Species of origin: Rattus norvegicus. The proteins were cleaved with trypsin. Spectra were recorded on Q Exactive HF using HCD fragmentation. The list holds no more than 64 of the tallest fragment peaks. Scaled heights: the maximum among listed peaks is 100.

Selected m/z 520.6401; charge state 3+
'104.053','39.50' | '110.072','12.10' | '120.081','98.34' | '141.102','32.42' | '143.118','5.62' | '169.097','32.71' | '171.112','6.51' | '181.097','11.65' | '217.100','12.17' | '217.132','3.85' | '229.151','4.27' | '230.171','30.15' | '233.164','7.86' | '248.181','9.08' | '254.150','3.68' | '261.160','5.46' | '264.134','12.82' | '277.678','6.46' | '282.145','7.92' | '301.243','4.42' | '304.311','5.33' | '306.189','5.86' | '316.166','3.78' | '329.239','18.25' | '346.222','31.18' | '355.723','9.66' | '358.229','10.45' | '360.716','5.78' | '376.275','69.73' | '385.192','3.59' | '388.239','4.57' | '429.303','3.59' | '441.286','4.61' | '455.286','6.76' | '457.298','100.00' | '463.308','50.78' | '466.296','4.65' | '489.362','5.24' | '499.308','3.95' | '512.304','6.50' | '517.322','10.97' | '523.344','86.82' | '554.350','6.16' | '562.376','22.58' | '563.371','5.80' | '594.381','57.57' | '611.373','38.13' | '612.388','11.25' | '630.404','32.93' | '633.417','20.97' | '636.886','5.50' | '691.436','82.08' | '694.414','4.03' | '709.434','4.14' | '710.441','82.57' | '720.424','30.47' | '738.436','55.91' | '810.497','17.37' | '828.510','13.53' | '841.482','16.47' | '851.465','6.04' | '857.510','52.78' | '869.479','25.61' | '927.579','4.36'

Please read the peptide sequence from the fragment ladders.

Precursor at m/z 520.6401 and 3+, hence neutral mass 1558.898 Da.

y series (read from the C-terminus; start 19.018, water plus a proton):
y1 376.275: +357.257 = K(+229.16)
y2 523.344: +147.069 = F
y3 594.381: +71.037 = A
y4 691.436: +97.055 = P
Spacing between the final y ion and MH+: 868.47 = residues not identified by this step

b ladder, read from the N-terminal end, beginning with a proton (1.007):
b1 329.239: +328.232 = V with the terminal +229.16
b2 457.298: +128.059 = Q
b3 554.350: +97.052 = P
b5 738.436: +184.086 = a gap that could be P + S
b6 869.479: +131.043 = M

So far the sequence reads [TMT6plex]-VQP<184.086>MPAFK[TMT6plex], with masses in place of the unread parts.

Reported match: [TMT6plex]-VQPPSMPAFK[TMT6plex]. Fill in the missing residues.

PS weighs 184.085, for the gap of 184.086.
Peptide mass: 1558.895 Da (calculated).

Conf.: near certain, 99%
Marked peaks:
376.275: y1
523.344: y2
594.381: y3
691.436: y4
346.222: y4++
329.239: b1
457.298: b2
554.350: b3
738.436: b5
869.479: b6
720.424: b5-H2O
851.465: b6-H2O
301.243: a1
429.303: a2
710.441: a5
841.482: a6
141.102: int PA-CO
169.097: int PA
264.134: int PPS-H2O
282.145: int PPS
316.166: int PAF
104.053: imm(M)
120.081: imm(F)
230.171: whole tag